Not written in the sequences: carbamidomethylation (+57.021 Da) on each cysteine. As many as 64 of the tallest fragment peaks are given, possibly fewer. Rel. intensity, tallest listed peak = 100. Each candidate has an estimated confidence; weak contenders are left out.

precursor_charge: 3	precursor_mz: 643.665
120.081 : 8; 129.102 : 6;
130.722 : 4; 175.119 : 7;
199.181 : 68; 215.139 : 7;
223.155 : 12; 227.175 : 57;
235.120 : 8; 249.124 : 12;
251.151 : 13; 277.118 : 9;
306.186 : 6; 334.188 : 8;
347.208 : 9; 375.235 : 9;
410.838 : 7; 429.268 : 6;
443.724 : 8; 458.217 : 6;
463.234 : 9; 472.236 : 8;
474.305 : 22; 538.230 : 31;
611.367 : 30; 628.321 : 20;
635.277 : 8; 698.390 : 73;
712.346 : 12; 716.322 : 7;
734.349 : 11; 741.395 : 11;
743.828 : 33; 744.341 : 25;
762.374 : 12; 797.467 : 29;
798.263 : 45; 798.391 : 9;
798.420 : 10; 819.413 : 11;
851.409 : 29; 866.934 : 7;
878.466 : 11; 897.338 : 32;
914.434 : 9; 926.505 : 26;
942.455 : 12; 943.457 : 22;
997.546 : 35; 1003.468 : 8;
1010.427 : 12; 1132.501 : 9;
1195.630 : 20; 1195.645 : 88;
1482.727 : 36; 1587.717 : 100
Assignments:
* 175.119 = y1
* 375.235 = y3
* 474.305 = y4
* 611.367 = y5
* 306.186 = y5²⁺
* 698.390 = y6
* 797.467 = y7
* 926.505 = y8
* 997.546 = y9
* 1195.645 = y11
* 1482.727 = y14
* 866.934 = y16²⁺
* 334.188 = b3
* 734.349 = b7
* 429.268 = b4-H2O
* 914.434 = b9-H2O
* 463.234 = int PHID
* 635.277 = int PHIDGD
Best hit: VPHIDGDPTAEVSHVSLR
Posterior probability: 0.99
Elemental formula: C83H133N25O28
Intensity explained: 37%
Cleavages seen: 12 of 17
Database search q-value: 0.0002
Precursor neutral mass: 1927.973 Da
Order not fixed by the main ion series: V1-P2, D5-D7, P8-T9, S16-L17

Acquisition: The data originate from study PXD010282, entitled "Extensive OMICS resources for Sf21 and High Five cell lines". Species listed for the study: Spodoptera frugiperda and Trichoplusia ni. Experimental condition: strain: High Five; material: cells; extract: tryptic peptides, high pH reversed-phase prefractionated; method: MaxQuant Andromeda peak list, HCD FTMS. The proteins underwent trypsin digestion. Fragment m/z values are singly charged equivalents where a charge could be assigned, and as recorded otherwise.